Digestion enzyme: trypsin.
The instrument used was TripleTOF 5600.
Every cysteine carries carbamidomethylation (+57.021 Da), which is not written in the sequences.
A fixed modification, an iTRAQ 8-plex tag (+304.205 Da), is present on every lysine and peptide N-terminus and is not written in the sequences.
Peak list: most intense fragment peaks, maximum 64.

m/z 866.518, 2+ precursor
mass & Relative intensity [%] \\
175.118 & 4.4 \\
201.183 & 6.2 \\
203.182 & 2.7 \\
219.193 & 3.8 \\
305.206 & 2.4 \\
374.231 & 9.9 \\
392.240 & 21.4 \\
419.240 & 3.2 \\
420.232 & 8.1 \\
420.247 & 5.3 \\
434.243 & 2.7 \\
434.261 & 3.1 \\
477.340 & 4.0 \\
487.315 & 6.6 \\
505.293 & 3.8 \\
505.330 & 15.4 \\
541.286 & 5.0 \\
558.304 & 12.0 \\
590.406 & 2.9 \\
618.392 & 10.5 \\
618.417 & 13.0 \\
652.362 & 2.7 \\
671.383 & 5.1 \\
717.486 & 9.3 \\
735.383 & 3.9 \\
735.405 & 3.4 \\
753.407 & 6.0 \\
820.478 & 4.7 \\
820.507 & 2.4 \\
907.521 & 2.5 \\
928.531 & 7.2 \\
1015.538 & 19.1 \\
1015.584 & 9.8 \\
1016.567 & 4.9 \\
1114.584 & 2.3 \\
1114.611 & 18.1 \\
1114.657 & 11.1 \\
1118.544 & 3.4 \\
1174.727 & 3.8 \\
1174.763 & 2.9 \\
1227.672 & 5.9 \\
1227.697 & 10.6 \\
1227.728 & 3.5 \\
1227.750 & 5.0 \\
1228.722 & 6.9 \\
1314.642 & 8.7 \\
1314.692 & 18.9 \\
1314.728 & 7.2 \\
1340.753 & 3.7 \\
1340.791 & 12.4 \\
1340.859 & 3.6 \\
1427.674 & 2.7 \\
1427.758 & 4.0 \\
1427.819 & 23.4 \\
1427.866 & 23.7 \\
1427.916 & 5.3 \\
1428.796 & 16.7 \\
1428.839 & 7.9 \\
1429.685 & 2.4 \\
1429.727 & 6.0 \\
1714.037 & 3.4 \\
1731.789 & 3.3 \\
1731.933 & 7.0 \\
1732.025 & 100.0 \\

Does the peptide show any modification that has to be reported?
No, none to report.

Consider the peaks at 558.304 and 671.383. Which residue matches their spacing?
The peaks are 113.079 apart, matching leucine or isoleucine (L/I) with residue mass 113.084.

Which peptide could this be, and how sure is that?
SIIVSGTVLPSAQR (high)

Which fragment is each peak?
y1 at 175.12; b1 at 392.24; a2 at 477.34; b2-H2O at 487.32; b2 at 505.33; y5 at 558.30; b3 at 618.42; y6 at 671.38; b4 at 717.49; y9 at 928.53; y10 at 1015.54; y11 at 1114.61; b9 at 1174.73; y12 at 1227.70; y13 at 1340.79; prec at 1732.03

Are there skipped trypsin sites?
Missed sites: 0.

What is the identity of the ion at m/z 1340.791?
The peak at m/z 1340.791 is the ion y13, which here means the last 13 residues (IIVSGTVLPSAQR), charge 1+.

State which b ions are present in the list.
b1, b2, b3, b4 and b9.

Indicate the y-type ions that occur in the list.
y1, y5, y6, y9, y10, y11, y12 and y13.